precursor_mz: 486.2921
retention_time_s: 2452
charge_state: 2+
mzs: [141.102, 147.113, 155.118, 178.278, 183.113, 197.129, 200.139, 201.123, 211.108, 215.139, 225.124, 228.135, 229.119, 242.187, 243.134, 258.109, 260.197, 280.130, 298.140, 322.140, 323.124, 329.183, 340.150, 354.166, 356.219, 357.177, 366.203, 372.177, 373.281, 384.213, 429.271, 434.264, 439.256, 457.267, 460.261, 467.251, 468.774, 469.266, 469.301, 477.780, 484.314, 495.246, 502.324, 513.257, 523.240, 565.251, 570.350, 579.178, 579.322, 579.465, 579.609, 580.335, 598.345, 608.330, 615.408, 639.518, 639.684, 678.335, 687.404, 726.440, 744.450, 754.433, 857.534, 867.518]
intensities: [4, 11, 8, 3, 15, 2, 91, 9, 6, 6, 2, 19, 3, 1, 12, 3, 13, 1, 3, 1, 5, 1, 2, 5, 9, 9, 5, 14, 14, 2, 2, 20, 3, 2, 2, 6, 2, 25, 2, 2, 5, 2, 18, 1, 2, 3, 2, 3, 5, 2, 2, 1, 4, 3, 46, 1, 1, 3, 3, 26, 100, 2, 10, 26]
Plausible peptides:
* NLEIELLK (prob. 98%)
Modified residues: none
Molecular formula: C44H78N10O14
Error: -0.3 ppm
Backbone bonds with an ion: 7 of 7
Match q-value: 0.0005
Precursor neutral mass: 970.570 Da
Fragment ions: y1 at 147.113, a2 at 200.139, b2-NH3 at 211.108, internal LE-CO at 215.139, internal LE-H2O at 225.124, b2 at 228.135, y2-H2O at 242.187, internal LE at 243.134, y2 at 260.197, a3 at 329.183, b3-NH3 at 340.150, internal EIE-H2O at 354.166, internal LEI at 356.219, b3 at 357.177, internal EIE at 372.177, y3 at 373.281, y7²⁺ at 429.271, internal IELL at 469.301, precursor-NH3²⁺ at 477.780, y4-H2O at 484.314, y4 at 502.324, y5 at 615.408, y6-H2O at 726.440, y6 at 744.450, y7 at 857.534

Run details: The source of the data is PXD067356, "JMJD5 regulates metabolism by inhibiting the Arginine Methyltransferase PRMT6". Species in the dataset: Homo sapiens and Mus musculus. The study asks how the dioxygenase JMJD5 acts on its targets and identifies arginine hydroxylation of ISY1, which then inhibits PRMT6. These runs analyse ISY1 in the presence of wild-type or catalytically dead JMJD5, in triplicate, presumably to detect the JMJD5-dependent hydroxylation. Experimental condition: genotype: JMJD5 wild type. For digestion, trypsin was used. Instrument and fragmentation method: Orbitrap Fusion Lumos, HCD.